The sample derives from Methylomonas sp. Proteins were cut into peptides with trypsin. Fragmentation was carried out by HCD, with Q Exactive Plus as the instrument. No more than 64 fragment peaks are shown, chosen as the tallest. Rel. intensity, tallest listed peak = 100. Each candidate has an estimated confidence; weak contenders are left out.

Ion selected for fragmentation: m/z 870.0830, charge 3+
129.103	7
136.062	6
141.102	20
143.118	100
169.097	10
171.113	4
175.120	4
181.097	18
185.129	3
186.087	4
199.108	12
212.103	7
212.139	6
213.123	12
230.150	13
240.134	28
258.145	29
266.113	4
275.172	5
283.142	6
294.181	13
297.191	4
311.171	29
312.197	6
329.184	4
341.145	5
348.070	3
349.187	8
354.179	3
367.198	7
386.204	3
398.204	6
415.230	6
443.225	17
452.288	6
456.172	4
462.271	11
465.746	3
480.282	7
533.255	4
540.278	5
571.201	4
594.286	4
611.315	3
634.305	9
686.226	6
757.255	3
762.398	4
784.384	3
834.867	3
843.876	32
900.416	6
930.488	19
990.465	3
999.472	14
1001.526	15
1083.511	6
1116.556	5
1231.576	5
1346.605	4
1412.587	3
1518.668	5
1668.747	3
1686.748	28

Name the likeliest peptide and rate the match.
(cam)-ISANPAPTLPAGDDDDAPAKTEEQK
Posterior probability: 0.90

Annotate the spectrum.
129.103	y1-H2O
141.102	int PA-CO
143.118	a1
169.097	int PA
171.113	b1
181.097	int PT-H2O
186.087	int AN
199.108	int PT
212.103	int NP
230.150	a2
240.134	b2-H2O
258.145	b2
275.172	y2
283.142	int ANP
297.191	int PAK
311.171	b3-H2O
329.184	b3
341.145	int PAGD
354.179	int ANPA
367.198	int PAPT
386.204	y3-H2O
415.230	a4
443.225	b4
456.172	int PAGDD
465.746	y8++
480.282	int PAPTL
533.255	y4
540.278	b5
571.201	int PAGDDD
594.286	b6-NH3
611.315	b6
634.305	y5
762.398	y6
834.867	y16-H2O++
843.876	y16++
900.416	y17++
930.488	y8
990.465	y19-H2O++
999.472	y19++
1001.526	y9
1083.511	y21++
1116.556	y10
1231.576	y11
1346.605	y12
1518.668	y14
1668.747	y16-H2O
1686.748	y16